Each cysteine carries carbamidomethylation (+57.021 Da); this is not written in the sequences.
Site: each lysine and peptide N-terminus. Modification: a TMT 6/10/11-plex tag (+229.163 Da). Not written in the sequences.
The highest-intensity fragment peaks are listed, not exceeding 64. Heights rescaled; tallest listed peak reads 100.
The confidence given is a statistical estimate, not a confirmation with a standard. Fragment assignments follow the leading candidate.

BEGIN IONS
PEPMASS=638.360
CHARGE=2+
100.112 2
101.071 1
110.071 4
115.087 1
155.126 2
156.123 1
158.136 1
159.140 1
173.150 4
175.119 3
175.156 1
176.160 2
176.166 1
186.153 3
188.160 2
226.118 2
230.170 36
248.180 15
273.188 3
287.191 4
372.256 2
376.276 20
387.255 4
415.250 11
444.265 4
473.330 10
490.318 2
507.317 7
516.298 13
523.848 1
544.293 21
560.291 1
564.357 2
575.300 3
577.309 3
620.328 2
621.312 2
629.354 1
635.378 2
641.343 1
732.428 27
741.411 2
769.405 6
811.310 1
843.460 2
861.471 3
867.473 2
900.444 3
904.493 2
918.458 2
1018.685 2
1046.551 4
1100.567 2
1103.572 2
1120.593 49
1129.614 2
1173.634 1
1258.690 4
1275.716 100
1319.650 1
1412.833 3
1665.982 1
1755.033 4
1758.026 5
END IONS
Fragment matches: 101.071 -> imm(Q), 230.170 -> whole tag, 287.191 -> b1, 376.276 -> y1, 387.255 -> a2, 415.250 -> b2, 507.317 -> y2, 516.298 -> a3, 544.293 -> b3, 629.354 -> precursor-H2O^2, 635.378 -> y3, 641.343 -> b4, 732.428 -> y4, 741.411 -> a5, 769.405 -> b5, 843.460 -> y5-H2O, 861.471 -> y5, 900.444 -> b6, 1275.716 -> precursor
Peptide call: GQEPQMK - 99%
Modifications: only the fixed ones
Elemental formula: C49[13C]8H96N12[15N]2O16S
Calculated mass: 1274.7059 Da
Matched intensity: 61%
Observed mass: 1274.705 Da
Residues whose order the peaks leave open: none

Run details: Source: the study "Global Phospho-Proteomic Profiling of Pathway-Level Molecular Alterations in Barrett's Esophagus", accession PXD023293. This one is from Homo sapiens. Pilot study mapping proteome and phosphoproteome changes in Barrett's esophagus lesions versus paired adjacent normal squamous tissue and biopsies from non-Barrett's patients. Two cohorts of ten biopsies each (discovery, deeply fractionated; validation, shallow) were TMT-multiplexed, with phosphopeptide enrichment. Conditions of this sample: material: esophageal biopsy; multiplexed: Barrett's esophagus, paired adjacent normal and non-Barrett's control biopsies. Proteins were cut into peptides with trypsin. These spectra were measured on Q Exactive HF-X. Fragment peaks have been charge-reduced to 1+ wherever their charge could be determined.